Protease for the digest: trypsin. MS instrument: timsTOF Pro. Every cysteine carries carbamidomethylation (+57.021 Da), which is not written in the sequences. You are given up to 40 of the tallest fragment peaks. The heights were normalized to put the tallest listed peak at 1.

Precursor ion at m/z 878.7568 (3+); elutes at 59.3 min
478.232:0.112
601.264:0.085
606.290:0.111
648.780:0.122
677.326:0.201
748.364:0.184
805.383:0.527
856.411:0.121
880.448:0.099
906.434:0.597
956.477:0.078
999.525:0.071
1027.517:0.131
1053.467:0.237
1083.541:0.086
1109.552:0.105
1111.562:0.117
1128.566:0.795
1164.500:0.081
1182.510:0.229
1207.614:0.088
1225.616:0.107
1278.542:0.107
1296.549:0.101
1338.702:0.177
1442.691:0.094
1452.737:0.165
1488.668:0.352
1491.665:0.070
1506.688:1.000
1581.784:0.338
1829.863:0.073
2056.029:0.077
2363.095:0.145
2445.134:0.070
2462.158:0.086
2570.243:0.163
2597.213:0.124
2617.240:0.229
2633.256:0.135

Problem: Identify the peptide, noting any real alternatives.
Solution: ATVTELHQFTPLNEM(ox)TGAAQMEAK
Reliability: 99%

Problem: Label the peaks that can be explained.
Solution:
  478.23 y4
  606.29 y5
  677.33 y6
  748.36 y7
  805.38 y8
  906.43 y9
  1053.47 y10
  1182.51 y11
  1296.55 y12
  648.78 y12++
  1506.69 y14
  2363.10 y21
  2462.16 y22
  880.45 b8
  1027.52 b9
  1128.57 b10
  1225.62 b11
  1338.70 b12
  1452.74 b13
  1581.78 b14
  1829.86 b16
  1164.50 y11-H2O
  1278.54 y12-H2O
  1442.69 y14-CH4SO
  1488.67 y14-H2O
  2445.13 y22-NH3
  1207.61 b11-H2O
  999.53 a9
  601.26 int(PLNEM(ox))

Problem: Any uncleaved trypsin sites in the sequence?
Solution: None were missed.

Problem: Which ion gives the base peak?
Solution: m/z 1506.688 = y14; the last 14 residues (PLNEMTGAAQMEAK), charge 1+.

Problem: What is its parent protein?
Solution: Vitellogenin (LOC100136426, A0A1S3P927, Salmo salar), residues 236 to 259 (not unique: other genes encoding it, 1).

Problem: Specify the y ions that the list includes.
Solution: y4, y5, y6, y7, y8, y9, y10, y11, y12, y14, y21 and y22.